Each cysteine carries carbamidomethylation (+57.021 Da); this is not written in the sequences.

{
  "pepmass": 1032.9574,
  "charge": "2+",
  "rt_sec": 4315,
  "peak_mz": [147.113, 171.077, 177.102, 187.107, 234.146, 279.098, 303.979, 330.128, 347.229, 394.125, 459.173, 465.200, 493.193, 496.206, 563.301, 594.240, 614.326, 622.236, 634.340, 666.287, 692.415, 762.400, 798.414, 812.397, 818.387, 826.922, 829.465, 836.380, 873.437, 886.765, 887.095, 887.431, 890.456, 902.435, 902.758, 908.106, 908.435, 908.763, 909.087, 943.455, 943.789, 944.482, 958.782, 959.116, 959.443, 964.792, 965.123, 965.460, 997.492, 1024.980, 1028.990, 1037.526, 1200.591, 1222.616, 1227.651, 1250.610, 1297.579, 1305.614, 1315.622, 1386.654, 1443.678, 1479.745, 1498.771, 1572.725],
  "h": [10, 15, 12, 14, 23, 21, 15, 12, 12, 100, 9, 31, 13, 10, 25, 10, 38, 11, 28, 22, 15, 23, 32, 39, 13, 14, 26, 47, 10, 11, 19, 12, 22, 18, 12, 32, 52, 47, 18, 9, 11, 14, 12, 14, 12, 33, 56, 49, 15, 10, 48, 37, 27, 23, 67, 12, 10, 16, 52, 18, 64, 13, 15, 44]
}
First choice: YDDVEGAN[Deamidated]YFQQASELSK
Chance of being right: 99%
Formula: C90H129N21O35
Precursor error: +2.1 ppm
Share of listed intensity explained: 38%
Protein match: NADH-ubiquinone oxidoreductase 75 kDa subunit, mitochondrial (NDUFS1, P15690)
Neutral mass: 2063.900 Da
Stretches of unproven order: Y1-D2, S14-E15
Marked peaks: 147.113 = y1, 234.146 = y2, 279.098 = b2, 330.128 = DDV internal, 347.229 = y3, 394.125 = b3, 459.173 = DDVE internal, 465.200 = a4, 493.193 = b4, 563.301 = y5, 594.240 = a5, 622.236 = b5, 634.340 = y6, 762.400 = y7, 873.437 = y8-NH3, 890.456 = y8, 1037.526 = y9, 1200.591 = y10, 1315.622 = y11, 1386.654 = y12, 1443.678 = y13, 1572.725 = y14

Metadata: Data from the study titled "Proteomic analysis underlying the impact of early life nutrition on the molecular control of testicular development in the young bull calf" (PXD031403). Species sampled: Bos taurus. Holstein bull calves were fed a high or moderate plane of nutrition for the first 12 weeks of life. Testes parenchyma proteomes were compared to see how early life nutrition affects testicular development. Sample conditions: material: testes parenchyma. Proteins were subjected to digestion with trypsin. MS instrument: Q Exactive | fragmentation: HCD.